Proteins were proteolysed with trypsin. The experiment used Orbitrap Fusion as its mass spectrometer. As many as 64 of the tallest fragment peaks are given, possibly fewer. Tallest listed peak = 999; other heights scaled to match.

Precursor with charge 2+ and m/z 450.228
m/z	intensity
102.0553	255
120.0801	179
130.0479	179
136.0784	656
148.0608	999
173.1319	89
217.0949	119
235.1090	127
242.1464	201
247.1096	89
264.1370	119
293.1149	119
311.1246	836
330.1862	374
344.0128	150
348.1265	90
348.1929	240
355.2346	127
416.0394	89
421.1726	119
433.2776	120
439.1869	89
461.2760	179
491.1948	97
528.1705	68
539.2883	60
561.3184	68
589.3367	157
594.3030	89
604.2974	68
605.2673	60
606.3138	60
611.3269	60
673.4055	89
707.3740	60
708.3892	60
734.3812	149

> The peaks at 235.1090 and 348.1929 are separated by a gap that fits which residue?
The gap equals 113.0839 and corresponds to leucine or isoleucine (L/I), which has a residue mass of 113.0841.

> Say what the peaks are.
immonium E = 102.0553; immonium F = 120.0801; y1-H2O+ = 130.0479; immonium Y = 136.0784; y1+ = 148.0608; b2-H2O+ = 217.0949; b2+ = 235.1090; y2-H2O+ = 293.1149; y2+ = 311.1246; b3-H2O+ = 330.1862; b3+ = 348.1929; internal LLQ = 355.2346; y3-H2O+ = 421.1726; y3+ = 439.1869; b4+ = 461.2760; b5+ = 589.3367

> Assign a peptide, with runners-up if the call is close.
{"FSLLQYE": "98%"}

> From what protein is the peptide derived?
Adenine phosphoribosyltransferase (APRT, H2QBQ7, Pan troglodytes), residues 174 to 180.

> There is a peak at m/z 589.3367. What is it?
It is b5+ at m/z 589.3367: the first 5 residues (FSLLQ), charge 1+.

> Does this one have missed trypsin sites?
None were missed.

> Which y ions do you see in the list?
y1, y2 and y3.